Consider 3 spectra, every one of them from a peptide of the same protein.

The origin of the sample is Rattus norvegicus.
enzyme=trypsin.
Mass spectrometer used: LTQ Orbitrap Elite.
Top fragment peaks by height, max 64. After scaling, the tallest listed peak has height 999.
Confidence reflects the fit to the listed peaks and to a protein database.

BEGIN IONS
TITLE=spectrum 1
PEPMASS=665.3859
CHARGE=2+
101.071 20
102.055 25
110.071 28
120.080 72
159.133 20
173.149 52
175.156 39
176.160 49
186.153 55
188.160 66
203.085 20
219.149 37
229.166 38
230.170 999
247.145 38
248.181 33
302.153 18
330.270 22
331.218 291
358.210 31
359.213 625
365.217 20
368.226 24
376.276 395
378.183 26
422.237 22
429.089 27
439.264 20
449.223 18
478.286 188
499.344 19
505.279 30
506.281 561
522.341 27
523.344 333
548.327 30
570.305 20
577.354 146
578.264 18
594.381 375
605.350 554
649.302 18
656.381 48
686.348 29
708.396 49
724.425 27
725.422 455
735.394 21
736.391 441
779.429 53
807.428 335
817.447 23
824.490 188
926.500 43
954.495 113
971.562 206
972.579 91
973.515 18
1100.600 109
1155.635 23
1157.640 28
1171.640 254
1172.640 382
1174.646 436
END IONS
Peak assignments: 376.276: y1 +K(tmt); 523.344: y2 +F; 594.381: y3 +A; 725.422: y4 +M; 824.490: y5 +V; 971.562: y6 +F; 359.213: b1 +(tmt)-E; 506.281: b2 +F; 605.350: b3 +V; 736.391: b4 +M; 807.428: b5 +A; 954.495: b6 +F; 708.396: y4-17; 331.218: a1; 478.286: a2; 577.354: a3; 779.429: a5; 926.500: a6; 656.381: precursor-18^2; 203.085: int(MA); 219.149: int(FV-28); 247.145: int(FV); 302.153: int(VMA); 378.183: int(FVM); 449.223: int(FVMA); 102.055: E immonium; 120.080: F immonium; 230.170: tag ion
Interpretation: (tmt)-EFVMAFK(tmt)
Estimated confidence: 99%
Other candidates: none found

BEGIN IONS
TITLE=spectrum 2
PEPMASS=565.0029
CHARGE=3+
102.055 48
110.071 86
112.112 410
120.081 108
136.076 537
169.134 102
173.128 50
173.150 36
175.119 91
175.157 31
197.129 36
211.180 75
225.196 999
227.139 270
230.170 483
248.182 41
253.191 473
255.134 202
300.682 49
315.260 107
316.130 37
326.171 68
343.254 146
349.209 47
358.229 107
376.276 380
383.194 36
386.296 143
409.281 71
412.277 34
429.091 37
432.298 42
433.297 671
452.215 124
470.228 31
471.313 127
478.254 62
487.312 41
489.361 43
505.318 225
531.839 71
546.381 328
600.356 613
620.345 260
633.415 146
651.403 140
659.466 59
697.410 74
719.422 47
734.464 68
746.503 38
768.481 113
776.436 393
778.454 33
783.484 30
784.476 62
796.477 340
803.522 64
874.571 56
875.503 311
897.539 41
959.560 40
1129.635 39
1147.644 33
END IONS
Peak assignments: 376.276: y1 +K(tmt); 433.297: y2 +G; 546.381: y3 +L; 633.415: y4 +S; 734.464: y5 +T; 358.229: b1 +(tmt)-Q; 471.313: b2 +L; 600.356: b3 +E; 697.410: b4 +P; 796.477: b5 +V; 768.481: a5; 326.171: int(EPV); 102.055: E immonium; 136.076: Y immonium; 230.170: tag ion
Interpretation: (tmt)-QLEPVYTSLGK(tmt)
Estimated confidence: 99%
Other candidates: none found

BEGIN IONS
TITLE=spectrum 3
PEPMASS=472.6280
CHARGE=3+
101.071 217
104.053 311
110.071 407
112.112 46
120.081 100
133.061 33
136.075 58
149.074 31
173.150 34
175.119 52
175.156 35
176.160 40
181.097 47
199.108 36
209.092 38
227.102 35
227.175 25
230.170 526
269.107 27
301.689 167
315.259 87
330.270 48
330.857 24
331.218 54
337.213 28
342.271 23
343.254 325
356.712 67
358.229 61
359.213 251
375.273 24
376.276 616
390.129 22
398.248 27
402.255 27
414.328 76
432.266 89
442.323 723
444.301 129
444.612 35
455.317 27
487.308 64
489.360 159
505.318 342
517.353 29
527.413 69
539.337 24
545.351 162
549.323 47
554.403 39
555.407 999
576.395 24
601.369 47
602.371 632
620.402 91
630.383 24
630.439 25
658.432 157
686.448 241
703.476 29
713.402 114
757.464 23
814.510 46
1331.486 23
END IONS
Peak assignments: 376.276: y1 +K(tmt); 505.318: y2 +E; 602.371: y3 +P; 301.689: y3^2; 343.254: b1 +(tmt)-L; 442.323: b2 +V; 555.407: b3 +L; 686.448: b4 +M; 814.510: b5 +Q; 487.308: y2-18; 713.402: y4-17; 356.712: y4-18^2; 315.259: a1; 414.328: a2; 527.413: a3; 199.108: int(PE-28); 209.092: int(PE-18); 227.102: int(PE); 101.071: Q immonium; 104.053: M immonium; 230.170: tag ion
Interpretation: (tmt)-LVLMQPEK(tmt)
Estimated confidence: 99%
Other candidates: none found

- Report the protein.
  Protein disulfide-isomerase A4 (Pdia4, P38659).

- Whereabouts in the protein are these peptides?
  LVLMQPEK (353-360), EFVMAFK (498-504), QLEPVYTSLGK (558-568).

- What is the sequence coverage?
  The protein has 643 residues and they cover 26 of them (4%).